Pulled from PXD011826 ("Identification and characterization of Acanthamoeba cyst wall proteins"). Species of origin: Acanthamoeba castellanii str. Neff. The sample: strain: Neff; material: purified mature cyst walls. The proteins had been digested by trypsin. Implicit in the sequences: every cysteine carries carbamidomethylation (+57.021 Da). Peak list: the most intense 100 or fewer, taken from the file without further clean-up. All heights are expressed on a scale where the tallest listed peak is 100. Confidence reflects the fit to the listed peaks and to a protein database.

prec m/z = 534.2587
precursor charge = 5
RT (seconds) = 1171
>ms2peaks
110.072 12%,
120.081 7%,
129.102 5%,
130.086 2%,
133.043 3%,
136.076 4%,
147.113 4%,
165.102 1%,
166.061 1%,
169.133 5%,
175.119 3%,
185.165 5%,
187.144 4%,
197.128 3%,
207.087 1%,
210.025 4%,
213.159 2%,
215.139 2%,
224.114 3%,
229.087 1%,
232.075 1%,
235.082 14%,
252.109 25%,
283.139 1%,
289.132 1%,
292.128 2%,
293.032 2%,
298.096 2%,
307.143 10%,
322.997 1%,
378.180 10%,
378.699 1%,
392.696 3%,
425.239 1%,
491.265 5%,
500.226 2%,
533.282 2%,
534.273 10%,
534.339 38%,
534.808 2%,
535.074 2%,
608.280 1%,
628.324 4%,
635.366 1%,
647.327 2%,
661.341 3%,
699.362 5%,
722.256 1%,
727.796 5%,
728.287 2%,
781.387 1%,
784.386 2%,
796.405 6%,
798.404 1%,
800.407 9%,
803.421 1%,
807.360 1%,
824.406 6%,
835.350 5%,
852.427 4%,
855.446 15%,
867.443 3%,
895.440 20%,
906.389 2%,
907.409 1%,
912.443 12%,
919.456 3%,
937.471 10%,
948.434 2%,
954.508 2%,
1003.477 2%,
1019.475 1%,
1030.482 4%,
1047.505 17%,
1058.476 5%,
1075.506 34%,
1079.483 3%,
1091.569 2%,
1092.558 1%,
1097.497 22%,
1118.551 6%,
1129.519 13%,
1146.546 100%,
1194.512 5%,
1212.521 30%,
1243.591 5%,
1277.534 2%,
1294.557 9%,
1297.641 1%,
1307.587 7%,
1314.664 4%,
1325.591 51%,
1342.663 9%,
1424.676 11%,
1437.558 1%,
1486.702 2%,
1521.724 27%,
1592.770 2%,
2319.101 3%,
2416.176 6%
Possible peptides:
1. NHPGQIHAGYAPVLDCHTAHIACK	99%
Modified residues: only the fixed ones
Chemical formula: C115H175N37O33S2
Precursor mass error: -0.9 ppm
Explained intensity: 66%
Cleavages seen: 19 of 23
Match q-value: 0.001
Neutral mass: 2666.257 Da
Ions assigned:
110.072: imm. H
129.102: y1-H2O
130.086: y1-NH3
133.043: imm. C(cam)
136.076: imm. Y
147.113: y1
169.133: internal-PV-CO
185.165: internal-VL-CO
197.128: internal-PV
213.159: internal-VL
224.114: a2
232.075: internal-AC
235.082: b2-NH3
252.109: b2
283.139: internal-PGQ
289.132: y2-H2O
292.128: internal-AGY
298.096: internal-CH
307.143: y2
378.180: y3
392.696: b7 2+
425.239: internal-PVLD
491.265: y4
533.282: internal-PGQIH
628.324: y5
647.327: b6
699.362: y6
784.386: b7
800.407: y7
912.443: b9
919.456: y8-H2O
937.471: y8
1047.505: a10
1058.476: b10-NH3
1075.506: b10
1079.483: y9-H2O
1097.497: y9
1118.551: a11
1129.519: b11-NH3
1146.546: b11
1194.512: y10-H2O
1212.521: y10
1243.591: b12
1307.587: y11-H2O
1314.664: a13
1342.663: b13
1424.676: y12
1521.724: y13
1592.770: y14
2319.101: y21
2416.176: y22